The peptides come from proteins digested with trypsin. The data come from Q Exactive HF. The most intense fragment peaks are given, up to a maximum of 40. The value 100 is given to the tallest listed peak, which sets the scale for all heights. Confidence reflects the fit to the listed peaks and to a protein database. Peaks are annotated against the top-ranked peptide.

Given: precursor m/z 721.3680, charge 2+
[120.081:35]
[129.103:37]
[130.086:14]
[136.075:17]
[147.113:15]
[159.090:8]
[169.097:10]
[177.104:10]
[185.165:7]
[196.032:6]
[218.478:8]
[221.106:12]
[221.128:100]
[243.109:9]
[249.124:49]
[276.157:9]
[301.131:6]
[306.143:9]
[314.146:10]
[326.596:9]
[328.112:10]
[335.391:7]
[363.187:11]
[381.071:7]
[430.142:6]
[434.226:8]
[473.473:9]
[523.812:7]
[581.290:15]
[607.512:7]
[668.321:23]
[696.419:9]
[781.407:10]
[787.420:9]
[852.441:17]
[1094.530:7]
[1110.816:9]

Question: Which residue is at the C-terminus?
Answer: That is lysine (K).

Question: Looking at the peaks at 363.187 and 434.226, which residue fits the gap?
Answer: The residue matching the gap of 71.039 is alanine (A), residue mass 71.037.

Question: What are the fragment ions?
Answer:
  147.113 y(1) +K
  276.157 y(2) +E
  363.187 y(3) +S
  434.226 y(4) +A
  581.290 y(5) +F
  668.321 y(6) +S
  781.407 y(7) +I
  852.441 y(8) +A
  1094.530 y(10) +NQ
  249.124 b(2) +TF
  129.103 y(1)-H2O
  130.086 y(1)-NH3
  221.128 a(2)
  243.109 internal NQ
  306.143 internal SFA
  314.146 internal NQA
  120.081 imm F

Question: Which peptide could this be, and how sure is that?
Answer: TFVNQAISFASEK, probability 99%

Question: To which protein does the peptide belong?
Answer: Alkali-sensitive linkage protein 1 (CNMCM8927_009086, A0AAN6BMK4, Aspergillus lentulus), residues 187 to 199 (other genes whose proteins hold it: 1).

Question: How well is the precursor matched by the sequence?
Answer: Expected m/z 721.3697; deviation -2.4 ppm.

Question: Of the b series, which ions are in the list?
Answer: b2.

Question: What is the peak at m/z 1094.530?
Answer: Identity of m/z 1094.530: y(10) - the last 10 residues (NQAISFASEK), charge 1+.